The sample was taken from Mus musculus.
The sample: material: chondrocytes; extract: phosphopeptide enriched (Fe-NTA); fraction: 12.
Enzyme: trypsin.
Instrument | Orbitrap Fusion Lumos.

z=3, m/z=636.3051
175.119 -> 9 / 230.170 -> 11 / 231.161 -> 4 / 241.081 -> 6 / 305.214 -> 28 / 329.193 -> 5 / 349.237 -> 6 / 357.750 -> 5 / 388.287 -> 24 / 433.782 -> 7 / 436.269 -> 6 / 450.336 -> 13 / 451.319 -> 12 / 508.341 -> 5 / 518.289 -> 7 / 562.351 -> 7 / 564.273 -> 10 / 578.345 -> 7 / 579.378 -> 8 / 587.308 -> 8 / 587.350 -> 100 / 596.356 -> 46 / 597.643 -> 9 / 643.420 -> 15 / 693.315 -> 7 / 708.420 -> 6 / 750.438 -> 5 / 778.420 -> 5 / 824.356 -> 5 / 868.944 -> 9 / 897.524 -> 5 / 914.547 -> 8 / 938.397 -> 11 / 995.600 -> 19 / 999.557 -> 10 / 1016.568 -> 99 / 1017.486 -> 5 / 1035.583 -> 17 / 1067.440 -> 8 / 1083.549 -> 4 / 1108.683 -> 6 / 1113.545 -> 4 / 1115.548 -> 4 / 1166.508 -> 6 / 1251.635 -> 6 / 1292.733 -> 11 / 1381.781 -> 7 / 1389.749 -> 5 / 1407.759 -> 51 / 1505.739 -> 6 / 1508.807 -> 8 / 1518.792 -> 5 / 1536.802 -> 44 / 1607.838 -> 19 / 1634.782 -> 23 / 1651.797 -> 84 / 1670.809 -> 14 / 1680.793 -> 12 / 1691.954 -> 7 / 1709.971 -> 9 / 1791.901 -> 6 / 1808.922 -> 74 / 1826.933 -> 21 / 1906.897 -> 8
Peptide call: [+304.2071]-RLS[+79.9663]VENMESSSQR, probability 90%
PTMs: a TMTpro tag on the N-terminus and phosphorylation on S3; Molecular formula: C67[13C]7H129N22[15N]2O30PS; Monoisotopic mass: 1905.8940 Da; Mass error: -0.3 ppm; Explained intensity: 12%; Bonds covered: 8 of 12; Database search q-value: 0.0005; Source protein: E3 ubiquitin-protein ligase RLIM (Rlim, Q9WTV7); Neutral mass: 1905.893 Da; Order not shown by the fragments: L2-S3, S9-Q12
Peak labels:
m/z 175.119: y1
m/z 231.161: b1 2+
m/z 305.214: whole tag
m/z 436.269: b5-H3PO4 2+
m/z 564.273: y5
m/z 643.420: b3-H3PO4
m/z 693.315: y6
m/z 824.356: y7
m/z 938.397: y8
m/z 1067.440: y9
m/z 1083.549: b6
m/z 1166.508: y10
m/z 1906.897: p